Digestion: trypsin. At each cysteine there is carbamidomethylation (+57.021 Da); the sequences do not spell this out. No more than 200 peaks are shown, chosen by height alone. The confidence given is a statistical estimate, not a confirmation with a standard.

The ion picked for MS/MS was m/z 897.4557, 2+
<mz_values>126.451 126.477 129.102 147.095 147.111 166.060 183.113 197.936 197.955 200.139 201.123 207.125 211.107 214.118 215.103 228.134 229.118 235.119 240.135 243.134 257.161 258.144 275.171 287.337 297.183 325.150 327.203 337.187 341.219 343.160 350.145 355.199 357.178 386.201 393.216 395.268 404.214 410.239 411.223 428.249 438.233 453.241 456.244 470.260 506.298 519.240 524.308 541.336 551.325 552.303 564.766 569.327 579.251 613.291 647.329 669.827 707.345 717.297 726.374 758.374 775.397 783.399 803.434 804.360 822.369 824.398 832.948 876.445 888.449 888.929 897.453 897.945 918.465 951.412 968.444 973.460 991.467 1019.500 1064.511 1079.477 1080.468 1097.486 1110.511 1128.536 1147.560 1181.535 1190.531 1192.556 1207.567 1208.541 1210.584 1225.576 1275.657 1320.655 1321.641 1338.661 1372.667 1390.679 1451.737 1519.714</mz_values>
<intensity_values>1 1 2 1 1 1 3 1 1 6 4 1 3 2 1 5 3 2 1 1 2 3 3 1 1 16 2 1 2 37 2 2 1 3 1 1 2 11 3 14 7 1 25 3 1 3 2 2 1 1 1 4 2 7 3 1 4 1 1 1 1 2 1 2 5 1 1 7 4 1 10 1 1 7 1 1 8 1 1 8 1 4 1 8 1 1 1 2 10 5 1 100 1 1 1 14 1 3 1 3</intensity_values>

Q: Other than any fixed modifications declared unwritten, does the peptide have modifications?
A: No.

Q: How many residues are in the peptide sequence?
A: It contains 15 residues.

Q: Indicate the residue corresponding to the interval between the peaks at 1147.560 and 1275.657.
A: Here the gap is 128.097, a match for lysine (K) with its residue mass of 128.095.

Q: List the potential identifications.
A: EVNILPHDTQKDEQK [99%]

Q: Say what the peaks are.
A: 129.102 (y1-H2O+), 147.111 (y1+), 200.139 (internal-NI-CO), 201.123 (a2+), 207.125 (internal-PH-CO), 211.107 (b2-H2O+), 214.118 (internal-VN), 228.134 (internal-NI), 229.118 (b2+), 235.119 (internal-PH), 257.161 (y2-H2O+), 258.144 (y2-NH3+), 275.171 (y2+), 325.150 (b3-H2O+), 327.203 (internal-VNI), 341.219 (internal-NIL), 343.160 (b3+), 350.145 (internal-PHD), 386.201 (y3-H2O+), 393.216 (b7-H2O++), 404.214 (y3+), 428.249 (a4+), 438.233 (b4-H2O+), 456.244 (b4+), 519.240 (y4+), 541.336 (a5+), 551.325 (b5-H2O+), 552.303 (b5-NH3+), 564.766 (y9++), 569.327 (b5+), 579.251 (internal-PHDTQ), 613.291 (y10++), 647.329 (y5+), 669.827 (y11++), 707.345 (internal-PHDTQK), 726.374 (y12++), 758.374 (y6-NH3+), 775.397 (y6+), 783.399 (y13++), 803.434 (b7+), 824.398 (b14++), 876.445 (y7+), 888.449 (prec-H2O++), 888.929 (prec-NH3++), 897.453 (prec++), 918.465 (b8+), 973.460 (y8-H2O+), 991.467 (y8+), 1019.500 (b9+), 1110.511 (y9-H2O+), 1128.536 (y9+), 1147.560 (b10+), 1207.567 (y10-H2O+), 1208.541 (y10-NH3+), 1225.576 (y10+), 1275.657 (b11+), 1320.655 (y11-H2O+), 1321.641 (y11-NH3+), 1338.661 (y11+), 1372.667 (b12-H2O+), 1390.679 (b12+), 1451.737 (y12+)

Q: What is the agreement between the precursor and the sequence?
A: Calculated m/z: 897.4550; error: +0.7 ppm.